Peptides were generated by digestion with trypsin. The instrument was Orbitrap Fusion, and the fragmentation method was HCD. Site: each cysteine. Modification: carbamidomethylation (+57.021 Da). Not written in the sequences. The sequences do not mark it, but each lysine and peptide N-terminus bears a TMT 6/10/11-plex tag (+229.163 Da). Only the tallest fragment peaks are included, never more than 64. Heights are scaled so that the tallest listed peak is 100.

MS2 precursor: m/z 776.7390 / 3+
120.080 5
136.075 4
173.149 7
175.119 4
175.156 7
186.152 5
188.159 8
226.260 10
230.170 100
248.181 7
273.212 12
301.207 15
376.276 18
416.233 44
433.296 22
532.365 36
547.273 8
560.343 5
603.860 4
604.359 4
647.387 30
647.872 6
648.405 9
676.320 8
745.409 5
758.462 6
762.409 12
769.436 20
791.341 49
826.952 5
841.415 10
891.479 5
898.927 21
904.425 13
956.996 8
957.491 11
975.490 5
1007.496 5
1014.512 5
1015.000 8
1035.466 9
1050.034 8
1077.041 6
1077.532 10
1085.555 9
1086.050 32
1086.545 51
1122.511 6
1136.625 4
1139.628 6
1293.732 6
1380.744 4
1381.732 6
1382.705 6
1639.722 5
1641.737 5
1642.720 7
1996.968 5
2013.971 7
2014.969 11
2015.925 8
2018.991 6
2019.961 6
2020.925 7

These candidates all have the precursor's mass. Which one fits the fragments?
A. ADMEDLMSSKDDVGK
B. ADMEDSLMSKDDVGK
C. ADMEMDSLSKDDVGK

A

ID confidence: almost certain, 99%
Peak identities:
m/z 376.276: y1
m/z 433.296: y2
m/z 532.365: y3
m/z 647.387: y4
m/z 762.409: y5
m/z 560.343: y6^2+
m/z 603.860: y7^2+
m/z 1293.732: y8
m/z 769.436: y10^2+
m/z 826.952: y11^2+
m/z 891.479: y12^2+
m/z 956.996: y13^2+
m/z 1014.512: y14^2+
m/z 301.207: b1
m/z 416.233: b2
m/z 547.273: b3
m/z 676.320: b4
m/z 791.341: b5
m/z 904.425: b6
m/z 1035.466: b7
m/z 1122.511: b8
m/z 841.415: b11^2+
m/z 898.927: b12^2+
m/z 273.212: a1
m/z 230.170: tag ion
m/z 604.359: y7^2+ isotope
m/z 957.491: y13^2+ isotope